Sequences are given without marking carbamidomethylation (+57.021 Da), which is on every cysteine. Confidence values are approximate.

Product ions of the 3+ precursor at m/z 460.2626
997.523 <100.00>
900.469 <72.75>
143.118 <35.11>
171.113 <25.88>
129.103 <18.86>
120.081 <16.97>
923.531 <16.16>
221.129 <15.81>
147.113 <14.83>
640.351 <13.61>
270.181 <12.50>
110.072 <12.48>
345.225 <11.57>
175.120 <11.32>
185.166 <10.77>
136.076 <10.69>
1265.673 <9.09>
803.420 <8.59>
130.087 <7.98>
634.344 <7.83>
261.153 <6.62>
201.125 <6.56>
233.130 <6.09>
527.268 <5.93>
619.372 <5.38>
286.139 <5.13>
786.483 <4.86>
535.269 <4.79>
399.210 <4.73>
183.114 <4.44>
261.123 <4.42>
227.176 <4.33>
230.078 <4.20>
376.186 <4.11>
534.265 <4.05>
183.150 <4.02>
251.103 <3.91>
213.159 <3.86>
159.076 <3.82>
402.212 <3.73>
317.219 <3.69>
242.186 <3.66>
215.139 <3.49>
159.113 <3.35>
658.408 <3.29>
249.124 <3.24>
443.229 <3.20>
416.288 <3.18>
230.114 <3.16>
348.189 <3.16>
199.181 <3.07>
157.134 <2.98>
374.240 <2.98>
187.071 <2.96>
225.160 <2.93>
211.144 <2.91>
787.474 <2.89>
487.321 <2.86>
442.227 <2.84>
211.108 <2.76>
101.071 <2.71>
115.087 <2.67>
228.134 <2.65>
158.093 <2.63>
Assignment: LNDIHQLEVGIK
How sure: 90%
Runners-up: none
Mods: none | Molecular formula: C61H103N17O19 | Calculated mass: 1377.7616 Da | Mass error: +3.2 ppm | From protein: Pyruvate carboxylase (SMACR_05967, A0A8S8ZUM7) | Position in protein: 653-664 | Protein's organism: Sordaria macrospora | Precursor neutral mass: 1377.766 Da | Termini: one end was not made by the enzyme | Order not shown by the fragments: D3-I4, H5-Q6, L7-E8, G10-I11
Identified fragments:
101.071 Q immonium
110.072 H immonium
129.103 y1-H2O
130.087 y1-NH3
147.113 y1
159.113 y3 2+
211.108 b2-NH3
228.134 b2
242.186 y2-H2O
317.219 y3
416.288 y4
658.408 y6
923.531 y8
1265.673 y11

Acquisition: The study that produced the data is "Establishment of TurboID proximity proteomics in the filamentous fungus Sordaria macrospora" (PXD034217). Organism: Sordaria macrospora. Sample conditions: material: mycelium; medium: Sordaria Westergaard's medium with 50 nM biotin and 40 mg/L arginine; time: 4 days growth; treatment: biotin boost 10 µM, 30 min; extract: biotin affinity purification (Strep-Tactin). Proteolytic enzyme: trypsin. Analysis was carried out on Q Exactive HF. Fragment m/z values are singly charged equivalents where a charge could be assigned, and as recorded otherwise.